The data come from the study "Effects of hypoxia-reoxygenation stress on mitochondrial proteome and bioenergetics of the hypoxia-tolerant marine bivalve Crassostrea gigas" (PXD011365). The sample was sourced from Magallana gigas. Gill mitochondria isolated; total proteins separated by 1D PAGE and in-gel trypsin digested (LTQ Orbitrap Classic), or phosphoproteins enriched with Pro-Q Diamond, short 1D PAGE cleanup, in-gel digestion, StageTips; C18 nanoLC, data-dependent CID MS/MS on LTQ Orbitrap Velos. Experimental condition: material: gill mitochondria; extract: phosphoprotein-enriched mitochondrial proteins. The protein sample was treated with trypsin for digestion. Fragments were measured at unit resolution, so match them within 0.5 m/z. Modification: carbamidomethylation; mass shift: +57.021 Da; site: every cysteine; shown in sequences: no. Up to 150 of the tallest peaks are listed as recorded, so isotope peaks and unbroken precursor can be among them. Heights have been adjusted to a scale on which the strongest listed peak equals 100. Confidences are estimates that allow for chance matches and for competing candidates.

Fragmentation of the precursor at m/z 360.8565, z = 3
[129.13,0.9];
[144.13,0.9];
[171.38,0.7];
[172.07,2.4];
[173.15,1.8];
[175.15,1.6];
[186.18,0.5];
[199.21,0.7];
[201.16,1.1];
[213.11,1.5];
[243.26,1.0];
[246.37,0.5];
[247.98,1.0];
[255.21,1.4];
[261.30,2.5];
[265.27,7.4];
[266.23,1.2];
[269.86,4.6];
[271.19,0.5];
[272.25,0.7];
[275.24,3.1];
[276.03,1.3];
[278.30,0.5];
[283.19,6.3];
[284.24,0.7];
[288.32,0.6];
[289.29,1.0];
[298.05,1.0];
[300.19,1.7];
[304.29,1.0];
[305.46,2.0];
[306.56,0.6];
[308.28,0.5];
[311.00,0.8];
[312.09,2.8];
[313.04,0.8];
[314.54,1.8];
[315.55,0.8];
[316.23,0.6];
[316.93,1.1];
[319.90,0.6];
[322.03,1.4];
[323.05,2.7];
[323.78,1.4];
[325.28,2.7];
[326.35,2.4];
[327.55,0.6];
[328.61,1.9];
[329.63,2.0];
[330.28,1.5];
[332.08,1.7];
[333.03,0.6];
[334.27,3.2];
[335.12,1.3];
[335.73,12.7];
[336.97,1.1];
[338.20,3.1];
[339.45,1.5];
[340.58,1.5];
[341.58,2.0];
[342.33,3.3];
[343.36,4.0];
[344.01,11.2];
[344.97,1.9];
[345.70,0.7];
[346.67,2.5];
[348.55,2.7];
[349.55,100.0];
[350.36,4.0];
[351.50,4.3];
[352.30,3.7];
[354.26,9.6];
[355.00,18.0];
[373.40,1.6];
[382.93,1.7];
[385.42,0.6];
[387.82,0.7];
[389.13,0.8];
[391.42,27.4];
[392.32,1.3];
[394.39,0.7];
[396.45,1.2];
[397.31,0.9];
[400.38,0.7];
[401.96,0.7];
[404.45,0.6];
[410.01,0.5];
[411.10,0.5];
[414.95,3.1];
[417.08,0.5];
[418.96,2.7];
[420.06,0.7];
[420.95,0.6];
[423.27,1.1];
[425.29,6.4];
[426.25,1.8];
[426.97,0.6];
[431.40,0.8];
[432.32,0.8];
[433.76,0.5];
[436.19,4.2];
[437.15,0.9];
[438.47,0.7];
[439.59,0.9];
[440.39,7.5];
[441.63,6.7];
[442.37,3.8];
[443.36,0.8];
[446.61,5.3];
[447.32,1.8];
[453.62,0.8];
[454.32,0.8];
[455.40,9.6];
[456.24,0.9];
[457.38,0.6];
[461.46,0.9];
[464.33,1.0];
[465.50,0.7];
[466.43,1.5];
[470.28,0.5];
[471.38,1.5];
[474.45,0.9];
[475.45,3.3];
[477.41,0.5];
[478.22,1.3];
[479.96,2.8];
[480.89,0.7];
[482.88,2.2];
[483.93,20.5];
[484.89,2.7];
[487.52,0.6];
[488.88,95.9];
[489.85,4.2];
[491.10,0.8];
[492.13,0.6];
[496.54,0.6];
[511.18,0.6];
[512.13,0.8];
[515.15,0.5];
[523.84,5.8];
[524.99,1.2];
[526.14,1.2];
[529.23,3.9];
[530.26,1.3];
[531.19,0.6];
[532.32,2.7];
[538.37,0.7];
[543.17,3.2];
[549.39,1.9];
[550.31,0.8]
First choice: NGQNEIIHR
Estimated probability: 99%
Mods: none | Molecular formula: C44H73N17O15 | Theoretical neutral mass: 1079.5472 Da | Mass error: +0.4 ppm | Bond coverage: 6 of 8 | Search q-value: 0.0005 | Observed mass: 1079.548 Da
Annotated peaks:
| m/z | ion |
|---|---|
| 312.09 | y2 +HR |
| 425.29 | y3 +I |
| 391.42 | y6++ +NEI |
| 455.40 | y7++ +Q |
| 483.93 | y8++ +G |
| 172.07 | b2 +NG |
| 543.17 | b5 +QNE |
| 355.00 | precursor-H2O+++ |
| 426.25 | y3 13C |